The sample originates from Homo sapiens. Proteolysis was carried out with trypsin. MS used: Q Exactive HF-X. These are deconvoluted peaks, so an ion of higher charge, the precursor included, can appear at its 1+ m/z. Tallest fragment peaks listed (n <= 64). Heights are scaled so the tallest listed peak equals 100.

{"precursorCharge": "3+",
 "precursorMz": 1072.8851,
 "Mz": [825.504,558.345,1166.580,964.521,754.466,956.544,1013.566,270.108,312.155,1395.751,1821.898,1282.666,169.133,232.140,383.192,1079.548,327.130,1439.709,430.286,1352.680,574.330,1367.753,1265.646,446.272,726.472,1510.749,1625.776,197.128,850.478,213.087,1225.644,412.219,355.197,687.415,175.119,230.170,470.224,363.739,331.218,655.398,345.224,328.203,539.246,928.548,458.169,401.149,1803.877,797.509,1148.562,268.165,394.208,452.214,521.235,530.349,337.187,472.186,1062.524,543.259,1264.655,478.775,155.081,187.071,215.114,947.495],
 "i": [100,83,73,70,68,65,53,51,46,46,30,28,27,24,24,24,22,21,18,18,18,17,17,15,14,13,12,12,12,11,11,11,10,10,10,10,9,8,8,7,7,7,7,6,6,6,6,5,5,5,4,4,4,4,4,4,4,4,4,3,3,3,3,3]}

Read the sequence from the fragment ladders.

Precursor m/z 1072.8851, charge 3+, neutral mass 3215.633 Da.

Reading the y ions from the C-terminus, with water plus a proton (19.018) as the start:
y1 175.119: +156.101 = R
y2 232.140: +57.021 = G
y3 345.224: +113.084 = L/I
y4 446.272: +101.048 = T
y5 574.330: +128.058 = Q
y6 687.415: +113.085 = L/I
y7 850.478: +163.063 = Y
y8 964.521: +114.043 = N
y9 1079.548: +115.027 = possibly D
y10 1166.580: +87.032 = S
y11 1265.646: +99.066 = V
y12 1352.680: +87.034 = S
y13 1439.709: +87.029 = S
y14 1510.749: +71.040 = A
y15 1625.776: +115.027 = D
y17 1821.898: +196.122 = a gap that could be P + V
Step from the last y ion to MH+: 1394.74 = residues left unassigned

b fragments, read from the N-terminus, starting with one proton (1.007):
b1 331.218: +330.211 = T with the terminal +229.16
b2 430.286: +99.068 = V
b3 558.345: +128.059 = Q
b4 655.398: +97.053 = P
b5 754.466: +99.068 = V
b6 825.504: +71.038 = A
b7 956.544: +131.040 = M
b8 1013.566: +57.022 = G
b10 1225.644: +212.078 = a gap that could be D + P
b11 1282.666: +57.022 = G
b12 1395.751: +113.085 = L/I

Sequence with mass gaps: [+229.1629]-TVQPVAMG[gap 212.078]GL[gap 196.122]DASSVS[gap 115.027]NYLQTLGR. Each L may be isoleucine.

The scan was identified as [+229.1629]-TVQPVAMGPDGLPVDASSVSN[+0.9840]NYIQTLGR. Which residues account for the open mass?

Gap 212.078 -> PD (212.080)
Gap 196.122 -> PV (196.121)
Gap 115.027 -> N[+0.9840] (115.027)
Its calculated mass is 3215.634 Da, and the precursor gives 3215.633.

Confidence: 0.99
Annotation: 825.50 = b6; 558.35 = b3; 1166.58 = y10; 964.52 = y8; 754.47 = b5; 956.54 = b7; 1013.57 = b8; 270.11 = int. GPD; 312.16 = int. PVD; 1395.75 = b12; 1821.90 = y17; 1282.67 = b11; 169.13 = int. PV-CO; 232.14 = y2; 383.19 = int. PDGL; 1079.55 = y9; 327.13 = int. GPDG; 1439.71 = y13; 430.29 = b2; 1352.68 = y12; 574.33 = y5; 1367.75 = a12; 1265.65 = y11; 446.27 = y4; 726.47 = a5; 1510.75 = y14; 1625.78 = y15; 197.13 = int. PV; 850.48 = y7; 213.09 = int. PD; 1225.64 = b10; 687.42 = y6; 175.12 = y1; 230.17 = cleaved tag; 470.22 = int. PVDAS; 331.22 = b1; 655.40 = b4; 345.22 = y3; 928.55 = a7; 401.15 = int. MGPD; 1803.88 = y17-H2O; 797.51 = a6; 1148.56 = y10-H2O; 268.17 = int. PVA; 530.35 = a3; 1062.52 = y9-NH3; 1264.66 = b11-H2O; 155.08 = int. GP; 187.07 = int. DA; 215.11 = y2-NH3; 947.50 = y8-NH3